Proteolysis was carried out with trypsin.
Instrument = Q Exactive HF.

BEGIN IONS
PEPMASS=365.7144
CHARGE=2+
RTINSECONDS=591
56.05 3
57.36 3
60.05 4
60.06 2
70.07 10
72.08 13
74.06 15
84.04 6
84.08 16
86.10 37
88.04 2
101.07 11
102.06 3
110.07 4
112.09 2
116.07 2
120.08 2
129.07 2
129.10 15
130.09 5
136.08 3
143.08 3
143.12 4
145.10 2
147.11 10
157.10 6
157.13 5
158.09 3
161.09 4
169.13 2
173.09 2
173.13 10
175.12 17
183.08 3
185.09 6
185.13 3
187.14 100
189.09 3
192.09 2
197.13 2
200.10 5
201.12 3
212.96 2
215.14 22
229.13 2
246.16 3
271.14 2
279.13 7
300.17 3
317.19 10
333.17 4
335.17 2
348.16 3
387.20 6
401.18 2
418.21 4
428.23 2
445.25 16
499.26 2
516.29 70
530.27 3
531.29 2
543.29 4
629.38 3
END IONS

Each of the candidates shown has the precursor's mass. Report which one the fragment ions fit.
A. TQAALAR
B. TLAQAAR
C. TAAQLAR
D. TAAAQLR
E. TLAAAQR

Choice B, TLAQAAR.

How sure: 99%
Matched peaks:
mz,ion
187.14,a2
516.29,y5
86.10,Imm-L/I
215.14,b2
175.12,y1
445.25,y4
74.06,a1
101.07,Imm-Q
317.19,y3
84.04,Imm-Q-NH3
200.10,int. AQ
157.13,int. LA-CO
629.38,y6
300.17,y3-NH3
158.09,y1-NH3
246.16,y2
185.13,int. LA
143.08,int. AA
428.23,y4-NH3
271.14,int. AQA
112.09,Imm-R-NH3
499.26,y5-NH3
197.13,b2-H2O
229.13,y2-NH3